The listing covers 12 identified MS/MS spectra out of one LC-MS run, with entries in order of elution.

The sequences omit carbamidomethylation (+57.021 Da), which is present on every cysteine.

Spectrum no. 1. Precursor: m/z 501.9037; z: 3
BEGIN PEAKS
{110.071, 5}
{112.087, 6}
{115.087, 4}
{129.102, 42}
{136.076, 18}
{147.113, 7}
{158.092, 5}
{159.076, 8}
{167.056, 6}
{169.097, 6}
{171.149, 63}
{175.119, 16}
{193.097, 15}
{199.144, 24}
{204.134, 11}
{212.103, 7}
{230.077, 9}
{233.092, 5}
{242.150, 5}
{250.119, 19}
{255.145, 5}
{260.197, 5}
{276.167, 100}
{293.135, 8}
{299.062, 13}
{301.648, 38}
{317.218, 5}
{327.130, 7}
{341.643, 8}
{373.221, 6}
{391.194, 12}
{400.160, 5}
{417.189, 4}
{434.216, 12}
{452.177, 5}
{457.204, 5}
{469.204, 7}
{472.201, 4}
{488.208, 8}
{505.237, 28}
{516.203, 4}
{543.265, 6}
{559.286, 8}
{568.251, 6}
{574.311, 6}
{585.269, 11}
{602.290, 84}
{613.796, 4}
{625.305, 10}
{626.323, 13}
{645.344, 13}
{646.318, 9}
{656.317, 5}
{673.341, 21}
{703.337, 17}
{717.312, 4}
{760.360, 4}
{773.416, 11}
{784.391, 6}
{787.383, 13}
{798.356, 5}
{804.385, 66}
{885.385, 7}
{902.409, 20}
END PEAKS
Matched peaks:
y1 +R: 175.119
y2 +T: 276.167
y3 +D: 391.194
y4 +N: 505.237
y5 +P: 602.290
y5(2+): 301.648
y6 +D: 717.312
y11(2+): 613.796
b3 +NYR: 434.216
b6 +PAA: 673.341
b7 +N: 787.383
b8 +D: 902.409
y1-17: 158.092
y4-17: 488.208
y5-17(2+): 293.135
b3-17: 417.189
b6-17: 656.317
b8-17: 885.385
a2: 250.119
a6: 645.344
internal PA: 169.097
internal PN: 212.103
internal ND: 230.077
internal NDP: 327.130
internal PAAND: 469.204
imm. R-17: 112.087
imm. Y: 136.076
Likeliest peptide: NYRPAANDPNDTR
Confidence: 99%
Calculated mass: 1502.6862 Da

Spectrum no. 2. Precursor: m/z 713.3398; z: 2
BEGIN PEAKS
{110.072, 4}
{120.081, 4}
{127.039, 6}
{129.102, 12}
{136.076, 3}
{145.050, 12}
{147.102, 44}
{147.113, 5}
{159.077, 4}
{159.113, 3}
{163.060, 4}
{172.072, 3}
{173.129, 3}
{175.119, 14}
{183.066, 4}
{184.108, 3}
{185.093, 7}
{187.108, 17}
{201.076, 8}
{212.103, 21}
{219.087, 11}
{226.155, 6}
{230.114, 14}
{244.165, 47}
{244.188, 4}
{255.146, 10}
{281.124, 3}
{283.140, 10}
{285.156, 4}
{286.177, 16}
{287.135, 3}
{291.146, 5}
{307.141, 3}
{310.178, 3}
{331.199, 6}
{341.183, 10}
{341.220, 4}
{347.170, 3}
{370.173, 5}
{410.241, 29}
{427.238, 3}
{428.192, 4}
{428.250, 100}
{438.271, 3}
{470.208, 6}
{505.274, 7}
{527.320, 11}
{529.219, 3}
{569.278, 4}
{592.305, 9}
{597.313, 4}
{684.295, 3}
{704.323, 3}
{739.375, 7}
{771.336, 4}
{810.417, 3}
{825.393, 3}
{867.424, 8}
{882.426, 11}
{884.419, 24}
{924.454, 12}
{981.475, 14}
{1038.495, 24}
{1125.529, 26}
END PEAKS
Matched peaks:
y1 +R: 175.119
y5: 505.274
y6 +S: 592.305
y7 +F: 739.375
y8 +A: 810.417
y9 +G: 867.424
y10 +G: 924.454
y11 +G: 981.475
y12 +G: 1038.495
y13 +S: 1125.529
b3 +AGT: 230.114
b3-18: 212.103
b4-18: 283.140
b5-18: 370.173
internal GGG: 172.072
imm. F: 120.081
Likeliest peptide: AGTASGGGGAFSGTATR
Confidence: 99%
Calculated mass: 1424.6644 Da

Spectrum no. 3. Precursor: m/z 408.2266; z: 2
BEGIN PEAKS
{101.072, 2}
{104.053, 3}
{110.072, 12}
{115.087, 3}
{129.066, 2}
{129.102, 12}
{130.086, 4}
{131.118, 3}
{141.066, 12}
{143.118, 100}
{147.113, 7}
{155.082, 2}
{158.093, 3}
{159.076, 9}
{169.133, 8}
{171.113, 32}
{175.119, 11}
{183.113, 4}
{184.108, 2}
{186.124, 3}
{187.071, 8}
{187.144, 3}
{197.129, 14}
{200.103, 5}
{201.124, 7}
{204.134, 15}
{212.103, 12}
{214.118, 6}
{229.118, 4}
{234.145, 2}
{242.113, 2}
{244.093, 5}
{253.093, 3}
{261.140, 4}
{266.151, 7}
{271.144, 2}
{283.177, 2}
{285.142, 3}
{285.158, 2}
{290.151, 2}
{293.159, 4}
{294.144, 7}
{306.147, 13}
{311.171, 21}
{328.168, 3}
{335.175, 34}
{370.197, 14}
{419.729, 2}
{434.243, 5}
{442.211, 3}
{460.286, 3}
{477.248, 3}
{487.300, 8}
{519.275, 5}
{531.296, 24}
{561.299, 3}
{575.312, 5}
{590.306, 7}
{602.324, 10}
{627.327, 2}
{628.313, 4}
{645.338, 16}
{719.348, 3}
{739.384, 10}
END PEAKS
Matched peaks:
y1 +K: 147.113
y2 +G: 204.134
y3 +M: 335.175
y4 +V: 434.243
y5 +P: 531.296
y5(2+): 266.151
y6 +N: 645.338
b2 +AV: 171.113
b3 +N: 285.158
y1-18: 129.102
y1-17: 130.086
y2-18: 186.124
y6-17: 628.313
a2: 143.118
internal PV-28: 169.133
internal NP-28: 184.108
internal PV: 197.129
internal NP: 212.103
internal VN: 214.118
internal VNP: 311.171
internal PVM: 328.168
internal NPVM: 442.211
imm. M: 104.053
Likeliest peptide: AVNPVMGK
Confidence: 99%
Calculated mass: 814.4371 Da

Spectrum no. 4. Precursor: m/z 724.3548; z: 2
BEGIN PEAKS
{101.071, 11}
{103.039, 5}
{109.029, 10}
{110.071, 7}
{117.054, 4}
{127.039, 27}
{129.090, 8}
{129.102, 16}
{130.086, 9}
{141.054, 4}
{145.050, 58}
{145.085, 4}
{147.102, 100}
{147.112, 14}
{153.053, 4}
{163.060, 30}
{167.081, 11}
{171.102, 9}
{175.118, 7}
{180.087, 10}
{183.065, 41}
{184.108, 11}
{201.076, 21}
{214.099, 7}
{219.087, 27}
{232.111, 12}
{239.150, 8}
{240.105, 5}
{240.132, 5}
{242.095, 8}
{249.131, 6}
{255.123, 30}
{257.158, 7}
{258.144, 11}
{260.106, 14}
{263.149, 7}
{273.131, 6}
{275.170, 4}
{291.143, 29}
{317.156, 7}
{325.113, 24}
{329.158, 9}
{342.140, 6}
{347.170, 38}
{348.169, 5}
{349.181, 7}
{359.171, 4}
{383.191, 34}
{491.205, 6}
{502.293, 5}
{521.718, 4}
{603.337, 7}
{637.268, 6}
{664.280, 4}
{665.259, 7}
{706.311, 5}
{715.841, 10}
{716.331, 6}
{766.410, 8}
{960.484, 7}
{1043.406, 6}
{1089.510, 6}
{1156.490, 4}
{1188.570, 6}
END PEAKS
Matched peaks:
y1 +K: 147.112
y2 +Q: 275.170
y4 +NL: 502.293
y5 +T: 603.337
y6 +Y: 766.410
y8 +GH: 960.484
y9 +E: 1089.510
b2 +QM: 260.106
b3 +V: 359.171
y1-18: 129.102
y1-17: 130.086
y2-18: 257.158
y2-17: 258.144
b2-18: 242.095
b3-17: 342.140
b6-18: 664.280
b6-17: 665.259
b9-17: 1043.406
b9-18(2+): 521.718
b10-17: 1156.490
a1: 101.071
a2: 232.111
p-17(2+): 715.841
imm. H: 110.071
Likeliest peptide: QMVEGHYTNLQK
Confidence: 99%
Calculated mass: 1446.6925 Da

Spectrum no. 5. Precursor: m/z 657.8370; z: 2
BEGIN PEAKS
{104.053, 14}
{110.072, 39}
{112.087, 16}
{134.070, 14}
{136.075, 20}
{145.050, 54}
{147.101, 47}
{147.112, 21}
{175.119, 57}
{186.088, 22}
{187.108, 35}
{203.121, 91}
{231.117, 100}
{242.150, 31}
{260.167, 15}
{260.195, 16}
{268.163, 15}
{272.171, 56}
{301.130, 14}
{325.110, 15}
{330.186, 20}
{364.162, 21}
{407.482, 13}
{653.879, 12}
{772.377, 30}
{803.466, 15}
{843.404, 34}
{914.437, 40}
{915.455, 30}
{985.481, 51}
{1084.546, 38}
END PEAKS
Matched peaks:
y1 +R: 175.119
y2 +P: 272.171
y6: 772.377
y7 +A: 843.404
y9 +AA: 985.481
y10 +V: 1084.546
b2 +MV: 231.117
b3 +V: 330.186
b9: 914.437
a2: 203.121
internal VAA: 242.150
internal YH: 301.130
internal HEP: 364.162
imm. M: 104.053
imm. H: 110.072
imm. R-17: 112.087
imm. Y: 136.075
Likeliest peptide: MVVAAAAYHEPR
Confidence: 99%
Calculated mass: 1313.6550 Da

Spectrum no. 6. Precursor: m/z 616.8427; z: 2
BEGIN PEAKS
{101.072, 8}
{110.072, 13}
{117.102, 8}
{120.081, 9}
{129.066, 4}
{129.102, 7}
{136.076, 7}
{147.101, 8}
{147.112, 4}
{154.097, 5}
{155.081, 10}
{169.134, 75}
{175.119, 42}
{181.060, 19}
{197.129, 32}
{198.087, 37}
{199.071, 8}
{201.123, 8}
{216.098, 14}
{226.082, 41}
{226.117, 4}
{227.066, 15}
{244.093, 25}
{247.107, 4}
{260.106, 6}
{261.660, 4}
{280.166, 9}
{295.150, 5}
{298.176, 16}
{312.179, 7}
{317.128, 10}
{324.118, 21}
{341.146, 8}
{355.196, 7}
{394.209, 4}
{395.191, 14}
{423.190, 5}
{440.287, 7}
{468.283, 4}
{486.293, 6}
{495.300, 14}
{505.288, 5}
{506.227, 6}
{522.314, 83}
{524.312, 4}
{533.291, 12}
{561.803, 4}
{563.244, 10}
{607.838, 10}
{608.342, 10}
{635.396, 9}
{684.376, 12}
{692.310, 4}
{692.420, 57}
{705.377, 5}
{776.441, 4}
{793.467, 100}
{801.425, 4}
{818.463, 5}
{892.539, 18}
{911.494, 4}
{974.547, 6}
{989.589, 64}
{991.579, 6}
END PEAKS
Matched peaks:
y1 +R: 175.119
y2 +H: 312.179
y4 +PL: 522.314
y5 +L: 635.396
y6 +G: 692.420
y7 +T: 793.467
y8 +V: 892.539
y9 +P: 989.589
y9(2+): 495.300
b2 +QD: 244.093
b3 +P: 341.146
y2-17: 295.150
y4-17: 505.288
y7-17: 776.441
y9-18(2+): 486.293
b2-18: 226.082
b2-17: 227.066
b3-17: 324.118
b4-17: 423.190
a1: 101.072
a2: 216.098
p-18(2+): 607.838
internal PV-28: 169.134
internal PV: 197.129
internal VT: 201.123
internal PVT-18: 280.166
internal PVT: 298.176
internal PVTG: 355.196
internal PVTGL: 468.283
imm. H: 110.072
p-18(2+)+i: 608.342
Likeliest peptide: QDPVTGLPLHR
Confidence: 99%
Calculated mass: 1231.6673 Da

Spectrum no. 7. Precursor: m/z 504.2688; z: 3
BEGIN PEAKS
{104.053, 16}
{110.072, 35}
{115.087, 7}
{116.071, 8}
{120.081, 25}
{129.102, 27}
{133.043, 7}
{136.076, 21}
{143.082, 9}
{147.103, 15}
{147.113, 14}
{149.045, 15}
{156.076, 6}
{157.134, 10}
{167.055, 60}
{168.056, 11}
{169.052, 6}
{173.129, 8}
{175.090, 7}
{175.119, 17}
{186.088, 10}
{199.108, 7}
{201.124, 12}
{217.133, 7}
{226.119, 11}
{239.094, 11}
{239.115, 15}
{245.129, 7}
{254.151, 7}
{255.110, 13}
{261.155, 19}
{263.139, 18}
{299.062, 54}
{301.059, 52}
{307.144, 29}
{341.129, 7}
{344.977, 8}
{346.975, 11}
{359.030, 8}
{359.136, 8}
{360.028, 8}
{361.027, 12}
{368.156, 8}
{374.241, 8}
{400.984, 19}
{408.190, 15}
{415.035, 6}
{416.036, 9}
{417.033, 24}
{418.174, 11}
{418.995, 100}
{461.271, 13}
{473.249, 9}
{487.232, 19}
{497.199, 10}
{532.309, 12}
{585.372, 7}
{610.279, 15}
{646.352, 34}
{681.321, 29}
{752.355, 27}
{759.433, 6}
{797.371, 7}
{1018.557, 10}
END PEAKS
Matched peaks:
y1 +K: 147.113
y2 +N: 261.155
y3 +L: 374.241
y4 +S: 461.271
y5 +A: 532.309
y6 +N: 646.352
y7 +I: 759.433
b2 +TH: 239.115
b3 +E: 368.156
b4 +E: 497.199
b5 +L: 610.279
b6 +A: 681.321
b7 +A: 752.355
y1-18: 129.102
imm. H: 110.072
Likeliest peptide: THEELAAINASLNK
Confidence: 99%
Calculated mass: 1509.7787 Da

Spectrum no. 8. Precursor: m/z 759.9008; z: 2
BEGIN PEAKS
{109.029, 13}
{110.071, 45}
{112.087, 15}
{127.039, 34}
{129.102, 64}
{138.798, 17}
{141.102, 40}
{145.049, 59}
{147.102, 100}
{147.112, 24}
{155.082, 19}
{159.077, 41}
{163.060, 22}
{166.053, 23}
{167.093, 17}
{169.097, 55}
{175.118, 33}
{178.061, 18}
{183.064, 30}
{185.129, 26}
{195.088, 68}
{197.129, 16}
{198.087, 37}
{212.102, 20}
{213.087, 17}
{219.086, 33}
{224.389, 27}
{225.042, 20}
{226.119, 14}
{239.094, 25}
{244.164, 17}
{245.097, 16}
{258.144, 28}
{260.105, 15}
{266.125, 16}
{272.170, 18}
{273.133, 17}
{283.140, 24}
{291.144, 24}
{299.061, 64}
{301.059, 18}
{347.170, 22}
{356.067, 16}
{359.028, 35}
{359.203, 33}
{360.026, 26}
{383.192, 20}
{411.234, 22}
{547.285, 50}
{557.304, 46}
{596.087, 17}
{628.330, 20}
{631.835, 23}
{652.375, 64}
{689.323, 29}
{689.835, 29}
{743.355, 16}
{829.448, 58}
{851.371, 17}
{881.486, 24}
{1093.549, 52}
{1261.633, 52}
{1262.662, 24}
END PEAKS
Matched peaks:
y1 +R: 175.118
y3 +PS: 359.203
y6 +PPV: 652.375
y9 +GTA: 881.486
y11 +PD: 1093.549
y11(2+): 547.285
b2 +SA: 159.077
b3 +V: 258.144
imm. R-17: 112.087
Likeliest peptide: SAVPAPDGTAPPVPSR
Confidence: 90%
Calculated mass: 1517.7838 Da

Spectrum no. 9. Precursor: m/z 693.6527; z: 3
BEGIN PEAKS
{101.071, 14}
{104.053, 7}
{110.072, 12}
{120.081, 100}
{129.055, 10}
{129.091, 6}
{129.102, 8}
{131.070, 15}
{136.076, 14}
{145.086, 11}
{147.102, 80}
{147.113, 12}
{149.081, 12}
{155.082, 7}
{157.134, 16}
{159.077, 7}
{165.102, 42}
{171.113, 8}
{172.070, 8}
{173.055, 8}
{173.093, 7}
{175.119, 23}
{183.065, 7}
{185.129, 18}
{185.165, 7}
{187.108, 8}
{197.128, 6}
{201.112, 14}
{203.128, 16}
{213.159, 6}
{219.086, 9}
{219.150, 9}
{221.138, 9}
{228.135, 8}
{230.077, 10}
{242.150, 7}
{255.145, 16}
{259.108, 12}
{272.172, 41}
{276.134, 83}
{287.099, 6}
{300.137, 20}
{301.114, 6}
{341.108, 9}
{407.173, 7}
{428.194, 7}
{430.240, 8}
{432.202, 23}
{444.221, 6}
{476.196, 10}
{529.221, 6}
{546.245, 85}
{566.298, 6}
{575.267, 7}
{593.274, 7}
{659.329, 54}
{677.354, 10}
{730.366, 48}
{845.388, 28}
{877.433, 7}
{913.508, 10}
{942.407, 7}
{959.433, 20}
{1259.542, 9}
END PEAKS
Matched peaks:
y1 +R: 175.119
y2 +P: 272.172
y3 +C: 432.202
y4 +N: 546.245
y5 +I: 659.329
y6 +A: 730.366
y7 +D: 845.388
y8 +N: 959.433
y11 +GDQ: 1259.542
b2 +FQ: 276.134
b3 +M: 407.173
b5 +SV: 593.274
y2-17: 255.145
y4-17: 529.221
y8-17: 942.407
b2-17: 259.108
b4-18: 476.196
b5-18: 575.267
internal AI-28: 157.134
internal NG: 172.070
internal GD: 173.055
internal AI: 185.129
internal VI-28: 185.165
internal SV: 187.108
internal VI: 213.159
internal IN: 228.135
internal ND: 230.077
internal NGD: 287.099
internal GDQ: 301.114
imm. Q: 101.071
imm. M: 104.053
imm. F: 120.081
Likeliest peptide: FQMSVINGDQNDAINCPR
Confidence: 99%
Calculated mass: 2077.9310 Da

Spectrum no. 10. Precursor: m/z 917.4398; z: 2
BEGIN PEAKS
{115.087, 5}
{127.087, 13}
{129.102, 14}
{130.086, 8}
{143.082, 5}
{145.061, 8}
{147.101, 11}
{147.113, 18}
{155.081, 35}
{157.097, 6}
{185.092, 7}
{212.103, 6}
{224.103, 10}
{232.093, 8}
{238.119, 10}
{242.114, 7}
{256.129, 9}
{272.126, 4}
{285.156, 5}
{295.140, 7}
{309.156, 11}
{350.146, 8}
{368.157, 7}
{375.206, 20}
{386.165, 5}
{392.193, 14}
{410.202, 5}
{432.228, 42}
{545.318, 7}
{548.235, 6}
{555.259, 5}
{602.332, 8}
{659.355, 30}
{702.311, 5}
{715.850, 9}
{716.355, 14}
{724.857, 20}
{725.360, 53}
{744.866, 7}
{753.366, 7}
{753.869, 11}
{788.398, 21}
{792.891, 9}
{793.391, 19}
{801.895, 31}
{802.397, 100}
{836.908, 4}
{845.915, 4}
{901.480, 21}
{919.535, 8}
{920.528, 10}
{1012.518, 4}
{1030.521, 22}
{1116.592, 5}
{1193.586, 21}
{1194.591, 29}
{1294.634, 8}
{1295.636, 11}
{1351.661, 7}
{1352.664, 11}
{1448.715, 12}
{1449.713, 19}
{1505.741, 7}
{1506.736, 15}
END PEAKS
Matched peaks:
y1 +K: 147.113
y3 +PM: 375.206
y4 +G: 432.228
y6 +GL: 602.332
y7 +G: 659.355
y8 +E: 788.398
y9 +L: 901.480
y10 +E: 1030.521
y11 +Y: 1193.586
y12 +T: 1294.634
y13 +G: 1351.661
y14 +P: 1448.715
y14(2+): 724.857
y15 +G: 1505.741
y15(2+): 753.366
y16(2+) +P: 801.895
b2 +SG: 145.061
b3 +S: 232.093
b5 +PG: 386.165
y1-18: 129.102
y1-17: 130.086
y10-18: 1012.518
y14-18(2+): 715.850
y16-18(2+): 792.891
b5-18: 368.157
internal PG-28: 127.087
internal PG: 155.081
internal SP-28: 157.097
internal SP: 185.092
internal GPG: 212.103
internal GSP-18: 224.103
internal PGT-18: 238.119
internal GSP: 242.114
internal PGT: 256.129
internal GGLG: 285.156
internal PGPG: 309.156
internal PGPGT: 410.202
internal PGTYE: 548.235
y14-18(2+)+i: 716.355
y15(2+)+i: 753.869
y11+i: 1194.591
y12+i: 1295.636
y13+i: 1352.664
y14+i: 1449.713
Likeliest peptide: SGSPGPGTYELEGGLGPMK
Confidence: 99%
Calculated mass: 1832.8615 Da

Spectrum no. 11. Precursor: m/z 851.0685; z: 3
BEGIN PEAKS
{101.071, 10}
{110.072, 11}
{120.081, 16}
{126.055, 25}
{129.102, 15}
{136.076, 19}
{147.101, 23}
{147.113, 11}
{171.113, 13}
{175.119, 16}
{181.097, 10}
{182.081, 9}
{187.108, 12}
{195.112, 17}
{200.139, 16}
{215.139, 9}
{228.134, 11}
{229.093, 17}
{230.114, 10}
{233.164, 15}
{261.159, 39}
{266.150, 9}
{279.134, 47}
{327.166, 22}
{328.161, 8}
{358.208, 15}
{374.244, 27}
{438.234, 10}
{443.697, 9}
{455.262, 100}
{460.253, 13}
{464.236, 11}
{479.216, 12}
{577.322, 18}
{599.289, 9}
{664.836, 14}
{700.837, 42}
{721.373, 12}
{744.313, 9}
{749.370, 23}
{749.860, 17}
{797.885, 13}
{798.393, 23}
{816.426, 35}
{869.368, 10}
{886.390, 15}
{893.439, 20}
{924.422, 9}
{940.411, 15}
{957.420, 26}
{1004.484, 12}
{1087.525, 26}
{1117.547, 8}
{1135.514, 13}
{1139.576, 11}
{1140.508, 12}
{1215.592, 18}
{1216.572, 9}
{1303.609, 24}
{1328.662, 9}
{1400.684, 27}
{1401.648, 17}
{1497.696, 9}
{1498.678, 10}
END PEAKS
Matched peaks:
y1 +K: 147.113
y2 +N: 261.159
y3 +P: 358.208
y4 +P: 455.262
y4(2+): 228.134
y7 +PTY: 816.426
y9 +GM: 1004.484
y10 +M: 1135.514
y12 +PA: 1303.609
y13 +P: 1400.684
y13(2+): 700.837
y14(2+) +P: 749.370
y15(2+) +P: 797.885
b2 +VA: 171.113
b8: 744.313
b10 +AA: 886.390
b11 +A: 957.420
y1-18: 129.102
y4-17: 438.234
b10-17: 869.368
b11-17: 940.411
internal PP: 195.112
internal GAT: 230.114
internal APP: 266.150
internal PPPPA: 460.253
imm. Y: 136.076
y15(2+)+i: 798.393
Likeliest peptide: VADGATNDAAAPPPPAMGMPTYPPNK
Confidence: 99%
Calculated mass: 2550.1883 Da
Probably mixed in: FILLQGHGEFATVNR [z=2] - y1 175.119, b3 374.244, y10 1087.525, y11 1215.592, y12 1328.662

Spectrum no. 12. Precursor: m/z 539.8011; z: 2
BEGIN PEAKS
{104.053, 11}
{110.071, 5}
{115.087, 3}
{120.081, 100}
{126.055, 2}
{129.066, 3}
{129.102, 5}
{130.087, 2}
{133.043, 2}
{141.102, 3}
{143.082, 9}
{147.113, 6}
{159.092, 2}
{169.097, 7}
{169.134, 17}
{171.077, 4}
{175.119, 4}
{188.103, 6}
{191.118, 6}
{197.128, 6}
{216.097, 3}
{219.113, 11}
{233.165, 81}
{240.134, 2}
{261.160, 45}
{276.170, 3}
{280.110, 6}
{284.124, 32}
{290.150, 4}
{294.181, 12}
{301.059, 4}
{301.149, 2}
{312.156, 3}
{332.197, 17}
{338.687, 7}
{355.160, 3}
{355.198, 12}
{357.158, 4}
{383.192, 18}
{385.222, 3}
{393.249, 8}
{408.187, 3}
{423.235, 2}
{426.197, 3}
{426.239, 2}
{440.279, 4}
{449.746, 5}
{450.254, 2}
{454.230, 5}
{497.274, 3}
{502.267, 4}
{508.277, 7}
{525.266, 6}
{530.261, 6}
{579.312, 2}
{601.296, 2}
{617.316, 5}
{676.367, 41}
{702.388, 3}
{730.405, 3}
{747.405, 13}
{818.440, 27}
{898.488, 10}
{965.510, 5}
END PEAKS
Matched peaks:
y1 +K: 147.113
y2 +F: 294.181
y3 +V: 393.249
y4 +D: 508.277
y5 +A: 579.312
y6 +P: 676.367
y6(2+): 338.687
y7 +A: 747.405
y8 +A: 818.440
y9 +F: 965.510
b2 +LF: 261.160
b3 +A: 332.197
y1-18: 129.102
y1-17: 130.087
y2-18: 276.170
b4-18: 385.222
a2: 233.165
internal AA-28: 115.087
internal AP-28: 141.102
internal AA: 143.082
internal AP: 169.097
internal FA-28: 191.118
internal FA: 219.113
internal AAP: 240.134
internal PAD: 284.124
internal FAA: 290.150
internal APAD: 355.160
internal PADV: 383.192
internal PADVF: 530.261
imm. F: 120.081
Likeliest peptide: LFAAPADVFK
Confidence: 99%
Calculated mass: 1077.5859 Da

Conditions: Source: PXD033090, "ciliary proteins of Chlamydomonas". The sample material stems from Chlamydomonas reinhardtii. The sample: strain: 21gr (CC-1690, mt+); genotype: wild type; material: cilia. The protein sample was treated with trypsin for digestion. Instrument: Q Exactive HF; fragmentation: HCD.